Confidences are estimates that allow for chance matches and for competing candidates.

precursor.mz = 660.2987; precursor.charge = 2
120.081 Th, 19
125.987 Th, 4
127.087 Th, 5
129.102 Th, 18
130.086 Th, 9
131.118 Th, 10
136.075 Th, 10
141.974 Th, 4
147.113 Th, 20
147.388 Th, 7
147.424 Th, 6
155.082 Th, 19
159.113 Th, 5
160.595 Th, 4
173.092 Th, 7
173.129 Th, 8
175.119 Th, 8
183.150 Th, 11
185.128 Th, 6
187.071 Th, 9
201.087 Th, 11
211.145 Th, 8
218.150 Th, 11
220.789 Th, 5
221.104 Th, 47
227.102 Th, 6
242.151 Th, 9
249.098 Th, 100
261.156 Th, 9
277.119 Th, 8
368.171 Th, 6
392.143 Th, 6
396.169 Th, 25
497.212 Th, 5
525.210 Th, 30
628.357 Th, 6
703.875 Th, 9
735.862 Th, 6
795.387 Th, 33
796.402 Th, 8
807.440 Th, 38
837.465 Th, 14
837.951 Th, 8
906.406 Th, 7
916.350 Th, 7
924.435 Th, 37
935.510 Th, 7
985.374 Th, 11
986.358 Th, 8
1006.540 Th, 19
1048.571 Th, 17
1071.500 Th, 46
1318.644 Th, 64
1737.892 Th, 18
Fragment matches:
* 147.11 = y1 +K
* 218.15 = y2 +A
* 795.39 = y7
* 924.44 = y8 +E
* 1071.50 = y9 +F
* 249.10 = b2 +(pyro)-QH
* 396.17 = b3 +F
* 525.21 = b4 +E
* 916.35 = b7 +FED
* 129.10 = y1-H2O
* 130.09 = y1-NH3
* 985.37 = b8-H2O
* 986.36 = b8-NH3
* 221.10 = a2
* 368.17 = a3
* 497.21 = a4
* 277.12 = int. FE
* 392.14 = int. FED
* 120.08 = imm. F
Sequence: (pyro)-QHFEFEDSVAK (confidence 0.99)
PTMs: cyclisation to pyroglutamate on the N-terminus; Calculated mass: 1318.5830 Da; Error: -0.1 ppm; Intensity explained: 53%; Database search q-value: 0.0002; Protein: Uncharacterized protein LOC113505076 (LOC113505076, A0A7E5WT99); Protein positions: 1217-1227; Organism: Trichoplusia ni; Observed mass: 1318.583 Da; Stretches of unproven order: Q1-H2, F5-D7, S8-V9

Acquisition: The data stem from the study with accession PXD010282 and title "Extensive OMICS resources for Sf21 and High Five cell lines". Species in the dataset: Spodoptera frugiperda and Trichoplusia ni. Recorded for this sample: strain: High Five; material: cells; extract: tryptic peptides, high pH reversed-phase prefractionated; method: MaxQuant Andromeda peak list, HCD FTMS. The peptides result from digestion with trypsin. Processing: isotope clusters collapsed and converted to charge 1; other peaks left as measured.